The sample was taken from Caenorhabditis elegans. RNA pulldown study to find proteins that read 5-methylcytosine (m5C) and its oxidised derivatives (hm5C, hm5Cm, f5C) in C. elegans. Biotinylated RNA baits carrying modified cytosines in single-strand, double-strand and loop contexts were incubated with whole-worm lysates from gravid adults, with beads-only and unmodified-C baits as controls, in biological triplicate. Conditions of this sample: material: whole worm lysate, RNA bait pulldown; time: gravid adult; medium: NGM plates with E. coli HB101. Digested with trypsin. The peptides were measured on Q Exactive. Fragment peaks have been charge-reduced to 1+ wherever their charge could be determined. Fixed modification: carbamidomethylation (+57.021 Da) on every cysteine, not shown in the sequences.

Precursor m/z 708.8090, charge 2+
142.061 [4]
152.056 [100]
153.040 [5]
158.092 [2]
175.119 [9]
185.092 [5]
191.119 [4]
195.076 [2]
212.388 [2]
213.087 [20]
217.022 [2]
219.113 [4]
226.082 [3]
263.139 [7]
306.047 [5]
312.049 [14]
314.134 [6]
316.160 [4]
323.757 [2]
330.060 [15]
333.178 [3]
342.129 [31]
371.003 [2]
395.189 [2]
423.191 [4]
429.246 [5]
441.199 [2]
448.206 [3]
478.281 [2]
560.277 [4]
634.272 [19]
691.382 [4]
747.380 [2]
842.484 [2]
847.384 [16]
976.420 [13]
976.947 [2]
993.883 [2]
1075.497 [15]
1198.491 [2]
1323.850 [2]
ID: [Delta:H(2)C(2)]-EGEVENVADDADK 85%
Modified residues: an acetaldehyde adduct on the N-terminus
Monoisotopic mass: 1415.6052 Da
Matched intensity: 39%
Bonds covered: 7 of 12
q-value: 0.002
Protein: Heat shock protein 90 (hsp-90, Q18688)
Protein positions: 233-245
Observed mass: 1415.603 Da
Peak identities:
142.061 [4] [n/a]
152.056 [100] [n/a]
153.040 [5] [n/a]
158.092 [2] [n/a]
175.119 [9] [n/a]
185.092 [5] [a2]
191.119 [4] [n/a]
195.076 [2] [b2-18]
212.388 [2] [n/a]
213.087 [20] [b2]
217.022 [2] [n/a]
219.113 [4] [n/a]
226.082 [3] [n/a]
263.139 [7] [n/a]
306.047 [5] [n/a]
312.049 [14] [n/a]
314.134 [6] [a3]
316.160 [4] [n/a]
323.757 [2] [n/a]
330.060 [15] [n/a]
333.178 [3] [y3]
342.129 [31] [b3]
371.003 [2] [n/a]
395.189 [2] [n/a]
423.191 [4] [b4-18]
429.246 [5] [n/a]
441.199 [2] [b4]
448.206 [3] [y4]
478.281 [2] [n/a]
560.277 [4] [n/a]
634.272 [19] [y6]
691.382 [4] [n/a]
747.380 [2] [n/a]
842.484 [2] [n/a]
847.384 [16] [y8]
976.420 [13] [y9]
976.947 [2] [n/a]
993.883 [2] [n/a]
1075.497 [15] [y10]
1198.491 [2] [n/a]
1323.850 [2] [n/a]